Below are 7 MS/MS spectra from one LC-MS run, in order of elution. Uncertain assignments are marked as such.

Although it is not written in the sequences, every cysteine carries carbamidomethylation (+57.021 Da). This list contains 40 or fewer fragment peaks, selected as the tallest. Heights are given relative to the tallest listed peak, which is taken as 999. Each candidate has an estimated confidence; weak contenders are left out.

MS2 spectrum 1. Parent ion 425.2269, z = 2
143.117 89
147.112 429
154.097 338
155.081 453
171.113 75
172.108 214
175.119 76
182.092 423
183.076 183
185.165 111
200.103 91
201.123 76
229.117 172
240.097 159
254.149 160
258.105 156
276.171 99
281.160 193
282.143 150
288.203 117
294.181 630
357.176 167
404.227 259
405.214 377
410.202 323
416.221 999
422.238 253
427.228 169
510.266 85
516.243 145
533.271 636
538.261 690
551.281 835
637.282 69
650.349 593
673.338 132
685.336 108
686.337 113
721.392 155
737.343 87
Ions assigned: 416.22 -> precursor-H2O^2 | 551.28 -> y4 | 538.26 -> b5-H2O | 533.27 -> y4-H2O | 294.18 -> y2 | 650.35 -> y5 | 147.11 -> y1 | 182.09 -> b2-H2O | 405.21 -> y3-NH3 | 410.20 -> b4-H2O | 404.23 -> y3-H2O | 422.24 -> y3 | 172.11 -> a2 | 281.16 -> b3-H2O | 183.08 -> b2-NH3 | 229.12 -> internal VE | 357.18 -> internal VEQ | 721.39 -> y6 | 282.14 -> b3-NH3 | 685.34 -> b6-H2O | 276.17 -> y2-H2O | 200.10 -> b2 | 143.12 -> internal AV-CO | 201.12 -> internal VE-CO | 171.11 -> internal AV
Assignment: QAVEQFK, probability 99%
Chemical formula: C38H60N10O12; Calculated monoisotopic mass: 848.4392 Da; Error: +0.0 ppm; Share of listed intensity explained: 78%; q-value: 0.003; Protein's organism: Bdellovibrio bacteriovorus; Precursor neutral mass: 848.439 Da

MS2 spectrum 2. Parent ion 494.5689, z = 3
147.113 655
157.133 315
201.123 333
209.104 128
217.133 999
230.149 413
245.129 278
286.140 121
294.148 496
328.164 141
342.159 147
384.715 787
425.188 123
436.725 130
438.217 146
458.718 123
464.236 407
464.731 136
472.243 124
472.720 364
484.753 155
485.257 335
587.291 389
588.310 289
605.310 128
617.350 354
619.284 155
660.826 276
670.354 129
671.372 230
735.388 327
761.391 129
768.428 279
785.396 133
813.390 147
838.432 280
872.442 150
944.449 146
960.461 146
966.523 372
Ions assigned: 217.13 -> a2 | 147.11 -> y1 | 294.15 -> y2 | 230.15 -> y2-CH4SO | 587.29 -> y10-CH4SO^2 | 472.72 -> b8^2 | 735.39 -> y6-CH4SO | 245.13 -> b2 | 619.28 -> y10^2 | 872.44 -> y7-CH4SO | 342.16 -> b6^2 | 328.16 -> b3-H2O | 425.19 -> y3
Assignment: PFTEAHFNLMM[+15.9949]K, probability 90%; PFTEAHFNLM[+15.9949]MK, probability 10%
The fragments leave the site open.
Chemical formula: C67H100N16O18S2; Calculated monoisotopic mass: 1480.6843 Da; Error: +0.4 ppm; Share of listed intensity explained: 42%; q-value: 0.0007; Protein's organism: Bdellovibrio bacteriovorus; Precursor neutral mass: 1480.685 Da

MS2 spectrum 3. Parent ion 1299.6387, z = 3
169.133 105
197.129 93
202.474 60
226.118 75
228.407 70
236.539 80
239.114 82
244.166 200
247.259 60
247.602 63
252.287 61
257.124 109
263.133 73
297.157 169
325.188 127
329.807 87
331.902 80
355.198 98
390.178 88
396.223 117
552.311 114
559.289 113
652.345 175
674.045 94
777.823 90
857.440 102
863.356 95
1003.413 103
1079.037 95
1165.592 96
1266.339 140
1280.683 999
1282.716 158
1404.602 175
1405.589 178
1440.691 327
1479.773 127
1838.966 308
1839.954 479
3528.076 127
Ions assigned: 1280.68 -> y11 | 1839.95 -> y16 13C | 1838.97 -> y16 | 244.17 -> y2 | 1404.60 -> b11 | 652.35 -> internal PQAVQQ | 297.16 -> internal PQA | 325.19 -> internal QPV | 1479.77 -> y13 | 396.22 -> internal PQAV | 552.31 -> internal PVQVQ | 559.29 -> internal PVYAQ | 857.44 -> y7 | 355.20 -> y3-H2O | 390.18 -> b3
Assignment: FNQMNEQQQQQPQAVQQPVYAQPVQVQQVEEPK as its M+3 isotope, probability 55%; other, probability 45%
Precursor neutral mass: 3895.894 Da (M+3 peak)

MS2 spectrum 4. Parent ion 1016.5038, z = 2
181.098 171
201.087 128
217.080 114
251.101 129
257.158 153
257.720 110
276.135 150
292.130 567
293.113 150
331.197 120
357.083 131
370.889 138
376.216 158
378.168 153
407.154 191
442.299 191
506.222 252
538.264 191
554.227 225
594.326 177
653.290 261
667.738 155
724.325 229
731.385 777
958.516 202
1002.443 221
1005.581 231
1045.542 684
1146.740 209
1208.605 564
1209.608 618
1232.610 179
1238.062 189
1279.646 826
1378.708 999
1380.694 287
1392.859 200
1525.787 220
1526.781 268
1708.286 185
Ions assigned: 1378.71 -> y13 | 1279.65 -> y12 | 731.39 -> y6 | 1045.54 -> y10 | 1209.61 -> y11 13C | 292.13 -> internal YQ | 1208.61 -> y11 | 1526.78 -> y14 13C | 653.29 -> b5 | 506.22 -> b4 | 554.23 -> internal DYQF | 1525.79 -> y14 | 958.52 -> y9 | 407.15 -> internal DYQ | 538.26 -> internal YQFV | 594.33 -> y5 | 376.22 -> y3 | 378.17 -> b3 | 276.14 -> internal QF | 251.10 -> internal YS
Assignment: VDYQFVAYSGAVHAFTQK as its M+1 isotope, probability 99%
Chemical formula: C95H135N23O27; Calculated monoisotopic mass: 2029.9898 Da; Share of listed intensity explained: 69%; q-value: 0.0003; Protein's organism: Bdellovibrio bacteriovorus; Precursor neutral mass: 2030.993 Da (M+1 peak)

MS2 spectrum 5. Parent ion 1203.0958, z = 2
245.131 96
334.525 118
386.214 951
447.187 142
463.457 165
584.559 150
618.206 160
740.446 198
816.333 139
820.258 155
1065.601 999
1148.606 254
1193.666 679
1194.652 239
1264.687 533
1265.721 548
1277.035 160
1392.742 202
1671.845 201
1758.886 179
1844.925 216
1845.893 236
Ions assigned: 1065.60 -> y9 | 386.21 -> y3 | 1193.67 -> y11 | 1264.69 -> y12 | 1844.93 -> y17 | 1392.74 -> y13 | 740.45 -> y6 | 447.19 -> internal MTDV | 245.13 -> b2
Assignment: IMTDVSSDYQAGAPEVQIIPNR as its M+1 isotope, probability 85%; other, probability 15%
Chemical formula: C103H166N28O36S; Calculated monoisotopic mass: 2403.1740 Da; Share of listed intensity explained: 60%; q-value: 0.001; Protein's organism: Bdellovibrio bacteriovorus; Precursor neutral mass: 2404.177 Da (M+1 peak)

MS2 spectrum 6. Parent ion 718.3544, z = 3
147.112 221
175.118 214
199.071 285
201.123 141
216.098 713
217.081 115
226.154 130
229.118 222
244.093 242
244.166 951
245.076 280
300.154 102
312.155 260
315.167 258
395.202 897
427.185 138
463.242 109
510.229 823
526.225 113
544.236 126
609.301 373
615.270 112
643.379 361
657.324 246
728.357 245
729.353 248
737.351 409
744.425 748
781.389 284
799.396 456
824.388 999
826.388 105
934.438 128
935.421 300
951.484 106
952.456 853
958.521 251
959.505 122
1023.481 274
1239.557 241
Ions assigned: 244.17 -> y2 | 744.43 -> y8 | 643.38 -> y7 | 245.08 -> b2 | 958.52 -> y10 | 147.11 -> y1 | 427.19 -> b4-H2O | 226.15 -> y2-H2O | 217.08 -> a2
Assignment: EDLSSTASQFQDVTGATGIPK as its M+1 isotope, probability 90%
Chemical formula: C91H146N24O36; Calculated monoisotopic mass: 2151.0332 Da; Share of listed intensity explained: 24%; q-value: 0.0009; Protein's organism: Bdellovibrio bacteriovorus; Precursor neutral mass: 2152.041 Da (M+1 peak)

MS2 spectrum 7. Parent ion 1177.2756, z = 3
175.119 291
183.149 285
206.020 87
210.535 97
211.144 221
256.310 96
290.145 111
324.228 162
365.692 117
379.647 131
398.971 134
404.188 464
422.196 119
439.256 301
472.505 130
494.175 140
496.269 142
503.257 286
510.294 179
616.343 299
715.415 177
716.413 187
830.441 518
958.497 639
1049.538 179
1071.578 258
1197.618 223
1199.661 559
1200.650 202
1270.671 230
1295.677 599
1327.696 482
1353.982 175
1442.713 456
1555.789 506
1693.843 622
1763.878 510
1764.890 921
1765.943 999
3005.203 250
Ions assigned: 1765.94 -> y16 | 1764.89 -> b15 13C | 958.50 -> y8 | 1295.68 -> b11 | 830.44 -> y7 | 1763.88 -> b15 | 1555.79 -> y14 | 1327.70 -> y12 | 404.19 -> y3 | 1442.71 -> y13 | 439.26 -> internal PILD | 616.34 -> y5 | 175.12 -> y1 | 503.26 -> y4 | 183.15 -> internal PI-CO | 1071.58 -> y9 | 1270.67 -> y11 | 211.14 -> internal PI | 716.41 -> y6 13C | 1049.54 -> b9 | 715.42 -> y6 | 324.23 -> internal PIL | 290.15 -> y2
Assignment: ALTQQELQHFVSYFAPILDGAQLQDVLVNDR as its M+1 isotope, probability 99%
Chemical formula: C159H246N42O49; Calculated monoisotopic mass: 3527.8049 Da; Share of listed intensity explained: 73%; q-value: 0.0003; Protein's organism: Bdellovibrio bacteriovorus; Precursor neutral mass: 3528.805 Da (M+1 peak)

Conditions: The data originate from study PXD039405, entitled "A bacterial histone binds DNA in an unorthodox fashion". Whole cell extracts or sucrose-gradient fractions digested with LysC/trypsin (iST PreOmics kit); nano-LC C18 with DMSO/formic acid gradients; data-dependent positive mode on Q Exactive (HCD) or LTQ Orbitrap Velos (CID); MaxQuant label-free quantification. Recorded for this sample: organism: Bdellovibrio bacteriovorus; material: cells; extract: whole cell extract; method: Q Exactive, HCD, 120 min gradient. The digesting enzyme was trypsin. MS/MS fragmentation: HCD.